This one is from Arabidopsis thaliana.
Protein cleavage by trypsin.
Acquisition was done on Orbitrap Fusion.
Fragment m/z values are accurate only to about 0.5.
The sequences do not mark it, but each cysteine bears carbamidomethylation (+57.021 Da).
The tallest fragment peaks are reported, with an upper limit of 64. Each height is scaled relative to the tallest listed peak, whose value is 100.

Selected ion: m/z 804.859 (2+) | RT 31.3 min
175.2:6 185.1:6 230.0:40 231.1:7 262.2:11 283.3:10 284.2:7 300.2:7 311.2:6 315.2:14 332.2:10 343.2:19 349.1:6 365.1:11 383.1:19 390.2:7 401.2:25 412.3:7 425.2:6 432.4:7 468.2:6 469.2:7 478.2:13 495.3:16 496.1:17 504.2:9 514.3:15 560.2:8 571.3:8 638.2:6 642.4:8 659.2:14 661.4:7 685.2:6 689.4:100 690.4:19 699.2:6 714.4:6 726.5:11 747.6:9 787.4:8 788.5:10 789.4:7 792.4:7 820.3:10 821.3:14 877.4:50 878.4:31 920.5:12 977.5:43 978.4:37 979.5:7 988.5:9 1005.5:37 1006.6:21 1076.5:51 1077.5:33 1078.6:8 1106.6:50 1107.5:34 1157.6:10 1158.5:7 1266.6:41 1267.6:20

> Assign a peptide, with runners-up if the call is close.
DNICTQGMPSTAASR
Estimated confidence: very high

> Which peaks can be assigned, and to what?
mz,ion
175.2,y1
262.2,y2
689.4,y7
820.3,y8
877.4,y9
1005.5,y10
1106.6,y11
1266.6,y12
747.6,y14(2+)
230.0,b2
343.2,b3
920.5,b8
988.5,y10-17
714.4,b6-18
315.2,a3 or y3-18
878.4,y9 M+1
1006.6,y10 M+1
1107.5,y11 M+1
1267.6,y12 M+1

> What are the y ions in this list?
y1, y2, y7, y8, y9, y10, y11, y12 and y14.

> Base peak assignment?
m/z 689.4, ion y7, the last 7 residues (PSTAASR), charge 1+.